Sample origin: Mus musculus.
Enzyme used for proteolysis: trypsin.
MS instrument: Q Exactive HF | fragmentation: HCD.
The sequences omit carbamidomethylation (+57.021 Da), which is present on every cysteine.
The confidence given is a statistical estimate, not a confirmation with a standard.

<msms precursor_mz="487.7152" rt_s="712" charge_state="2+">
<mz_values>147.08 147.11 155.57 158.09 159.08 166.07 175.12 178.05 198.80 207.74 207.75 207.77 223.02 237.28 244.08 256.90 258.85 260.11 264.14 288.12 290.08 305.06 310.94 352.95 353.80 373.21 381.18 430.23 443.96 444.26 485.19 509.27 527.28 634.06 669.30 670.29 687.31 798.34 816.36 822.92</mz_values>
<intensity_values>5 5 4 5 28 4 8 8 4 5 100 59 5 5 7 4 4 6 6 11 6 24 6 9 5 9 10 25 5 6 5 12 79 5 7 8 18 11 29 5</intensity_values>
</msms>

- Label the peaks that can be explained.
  {"147.11": "y1", "159.08": "b2", "264.14": "y5^2", "288.12": "b3", "290.08": "int. EC", "373.21": "y3", "381.18": "int. PGPE", "430.23": "y4", "509.27": "y5-H2O", "527.28": "y5", "669.30": "y6-H2O", "670.29": "y6-NH3", "687.31": "y6", "798.34": "y7-H2O", "816.36": "y7"}

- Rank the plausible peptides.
  SAECPGPEK, secure